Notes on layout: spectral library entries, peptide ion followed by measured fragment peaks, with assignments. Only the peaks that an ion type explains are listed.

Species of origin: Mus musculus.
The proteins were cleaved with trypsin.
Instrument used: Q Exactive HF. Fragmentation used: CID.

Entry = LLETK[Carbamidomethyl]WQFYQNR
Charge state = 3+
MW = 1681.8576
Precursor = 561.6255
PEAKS
  227.178 : 0.111 = b2+
  400.200 : 0.107 = y3-NH3+
  417.220 : 0.188 = y3+
  580.289 : 0.463 = y4+
  613.809 : 0.132 = y8++
  655.821 : 0.111 = y9-NH3++
  664.330 : 0.621 = y9++
  727.354 : 0.513 = y5+
  776.391 : 0.148 = y11-H2O++
  828.470 : 0.126 = b6+
  855.411 : 1.000 = y6+
  1041.487 : 0.157 = y7+
  1226.604 : 0.420 = y8+
  1438.695 : 0.739 = y10-H2O+
  1569.771 : 0.735 = y11+
Probability correct: 90%

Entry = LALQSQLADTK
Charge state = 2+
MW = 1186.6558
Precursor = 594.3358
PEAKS
  298.210 : 0.087 = b3+
  329.182 : 0.083 = y6-H2O++
  363.186 : 0.102 = y3+
  381.705 : 0.034 = y7++
  434.222 : 0.273 = y4+
  436.724 : 0.027 = y8-H2O++
  445.737 : 0.053 = y8++
  493.767 : 0.084 = y9-NH3++
  502.276 : 0.089 = y9++
  513.303 : 0.042 = b5+
  547.311 : 0.314 = y5+
  585.818 : 0.027 = precursor-NH3++
  623.350 : 0.041 = b6-H2O+
  641.363 : 0.200 = b6+
  657.353 : 0.029 = y6-H2O+
  658.338 : 0.026 = y6-NH3+
  675.369 : 0.151 = y6+
  744.387 : 0.083 = y7-H2O+
  762.401 : 1.000 = y7+
  890.459 : 0.625 = y8+
  1003.542 : 0.490 = y9+
  1074.591 : 0.199 = y10+
Probability correct: 99%